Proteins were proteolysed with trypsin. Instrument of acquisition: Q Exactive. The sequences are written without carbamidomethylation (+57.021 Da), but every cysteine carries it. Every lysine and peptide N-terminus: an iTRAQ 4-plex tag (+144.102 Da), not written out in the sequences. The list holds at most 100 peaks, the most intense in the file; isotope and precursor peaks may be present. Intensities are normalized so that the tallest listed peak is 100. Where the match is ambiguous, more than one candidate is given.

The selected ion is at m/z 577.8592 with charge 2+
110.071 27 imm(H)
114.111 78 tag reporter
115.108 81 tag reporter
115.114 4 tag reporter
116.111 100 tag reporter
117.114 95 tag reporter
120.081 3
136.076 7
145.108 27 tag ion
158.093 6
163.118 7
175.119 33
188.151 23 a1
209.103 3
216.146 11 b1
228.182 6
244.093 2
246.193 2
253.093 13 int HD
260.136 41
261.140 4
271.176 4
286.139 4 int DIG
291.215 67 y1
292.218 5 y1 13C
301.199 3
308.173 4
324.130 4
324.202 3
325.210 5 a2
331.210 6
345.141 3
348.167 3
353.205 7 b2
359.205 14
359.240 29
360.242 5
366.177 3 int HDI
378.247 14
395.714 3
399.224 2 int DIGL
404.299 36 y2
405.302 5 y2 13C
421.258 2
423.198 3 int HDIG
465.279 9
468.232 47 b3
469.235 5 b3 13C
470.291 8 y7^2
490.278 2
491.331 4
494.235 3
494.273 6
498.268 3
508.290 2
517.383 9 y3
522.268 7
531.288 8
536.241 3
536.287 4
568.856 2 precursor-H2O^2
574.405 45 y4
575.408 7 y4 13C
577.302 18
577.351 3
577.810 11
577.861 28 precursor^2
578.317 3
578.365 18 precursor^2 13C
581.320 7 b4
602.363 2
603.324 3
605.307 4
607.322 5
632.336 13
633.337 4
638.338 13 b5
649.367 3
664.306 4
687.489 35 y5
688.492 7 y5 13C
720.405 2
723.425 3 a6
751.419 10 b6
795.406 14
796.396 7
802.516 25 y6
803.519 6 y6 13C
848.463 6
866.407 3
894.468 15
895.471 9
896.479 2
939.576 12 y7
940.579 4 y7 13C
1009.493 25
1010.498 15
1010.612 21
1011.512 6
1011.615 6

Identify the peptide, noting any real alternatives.
AHDIGLLK (0.99)

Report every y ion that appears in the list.
y1, y2, y3, y4, y5, y6 and y7.